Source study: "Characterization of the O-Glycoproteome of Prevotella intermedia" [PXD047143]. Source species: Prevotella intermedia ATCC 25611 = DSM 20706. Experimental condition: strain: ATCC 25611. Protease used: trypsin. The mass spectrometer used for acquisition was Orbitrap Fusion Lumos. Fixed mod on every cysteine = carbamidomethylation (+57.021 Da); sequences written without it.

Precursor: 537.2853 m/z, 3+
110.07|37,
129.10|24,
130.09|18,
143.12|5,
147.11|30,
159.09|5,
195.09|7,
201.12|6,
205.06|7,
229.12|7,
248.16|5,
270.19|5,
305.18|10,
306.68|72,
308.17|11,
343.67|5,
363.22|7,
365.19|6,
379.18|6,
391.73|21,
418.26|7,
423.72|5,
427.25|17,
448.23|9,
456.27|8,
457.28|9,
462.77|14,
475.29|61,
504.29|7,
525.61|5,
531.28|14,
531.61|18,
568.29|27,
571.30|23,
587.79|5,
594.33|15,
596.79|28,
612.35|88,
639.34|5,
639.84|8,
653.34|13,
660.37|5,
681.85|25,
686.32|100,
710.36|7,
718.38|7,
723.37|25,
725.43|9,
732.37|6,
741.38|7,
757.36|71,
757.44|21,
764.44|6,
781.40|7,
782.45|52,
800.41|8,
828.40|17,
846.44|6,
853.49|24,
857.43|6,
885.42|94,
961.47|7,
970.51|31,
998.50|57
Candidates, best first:
1) RLWDDAAGIHGLGTK	99%
Modifications: none | Elemental formula: C71H112N22O21 | Monoisotopic mass: 1608.8372 Da | Precursor mass error: -2.0 ppm | Share of listed intensity explained: 91% | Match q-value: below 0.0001
Peak annotations:
* 147.11 = y1
* 248.16 = y2
* 305.18 = y3
* 418.26 = y4
* 475.29 = y5
* 612.35 = y6
* 306.68 = y6++
* 725.43 = y7
* 363.22 = y7++
* 782.45 = y8
* 391.73 = y8++
* 853.49 = y9
* 427.25 = y9++
* 462.77 = y10++
* 270.19 = b2
* 456.27 = b3
* 571.30 = b4
* 686.32 = b5
* 343.67 = b5++
* 757.36 = b6
* 379.18 = b6++
* 828.40 = b7
* 885.42 = b8
* 998.50 = b9
* 568.29 = b10++
* 596.79 = b11++
* 653.34 = b12++
* 681.85 = b13++
* 732.37 = b14++
* 129.10 = y1-H2O
* 130.09 = y1-NH3
* 201.12 = y4-NH3++
* 457.28 = y5-H2O
* 594.33 = y6-H2O
* 764.44 = y8-H2O
* 718.38 = y14-H2O++
* 587.79 = b11-H2O++
* 723.37 = b14-H2O++
* 800.41 = a7
* 857.43 = a8
* 970.51 = a9
* 531.28 = p-H2O+++
* 531.61 = p-NH3+++
* 195.09 = internal-HG
* 308.17 = internal-GIH
* 365.19 = internal-GIHG
* 110.07 = imm H
* 159.09 = imm W